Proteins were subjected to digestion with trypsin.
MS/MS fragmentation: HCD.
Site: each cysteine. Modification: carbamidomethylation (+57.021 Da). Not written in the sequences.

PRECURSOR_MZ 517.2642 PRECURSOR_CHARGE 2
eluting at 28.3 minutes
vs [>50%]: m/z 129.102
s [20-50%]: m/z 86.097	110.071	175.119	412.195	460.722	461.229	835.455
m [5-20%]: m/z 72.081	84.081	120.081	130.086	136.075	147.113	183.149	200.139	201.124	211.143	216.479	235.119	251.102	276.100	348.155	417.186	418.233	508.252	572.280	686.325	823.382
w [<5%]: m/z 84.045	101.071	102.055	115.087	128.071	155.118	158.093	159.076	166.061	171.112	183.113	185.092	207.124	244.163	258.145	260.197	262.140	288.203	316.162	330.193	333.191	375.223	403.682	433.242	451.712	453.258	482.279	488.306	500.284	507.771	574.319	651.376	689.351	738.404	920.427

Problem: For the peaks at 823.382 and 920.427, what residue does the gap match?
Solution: The gap comes to 97.045. The residue that fits is proline (P), residue mass 97.053.

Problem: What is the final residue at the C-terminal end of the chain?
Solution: Arginine (R)

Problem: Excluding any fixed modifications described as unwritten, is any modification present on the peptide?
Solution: Negative.

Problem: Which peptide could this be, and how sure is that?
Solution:
1) IPHNSFYR | 0.99

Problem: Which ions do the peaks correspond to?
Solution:
  412.195 y_6 2+
  460.722 y_7 2+
  110.071 immonium H
  175.119 y_1
  86.097 immonium L/I
  686.325 y_5
  235.119 internal-PH
  136.075 immonium Y
  572.280 y_4
  823.382 y_6
  120.081 immonium F
  183.149 a_2
  211.143 b_2
  158.093 y_1-NH3
  920.427 y_7
  403.682 y_6-NH3 2+
  330.193 b_3-H2O
  451.712 y_7-H2O 2+
  207.124 internal-PH-CO

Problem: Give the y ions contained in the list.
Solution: y1, y4, y5, y6 and y7.

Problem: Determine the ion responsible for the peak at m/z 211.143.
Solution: m/z 211.143, ion b_2, the first 2 residues (IP), charge 1+.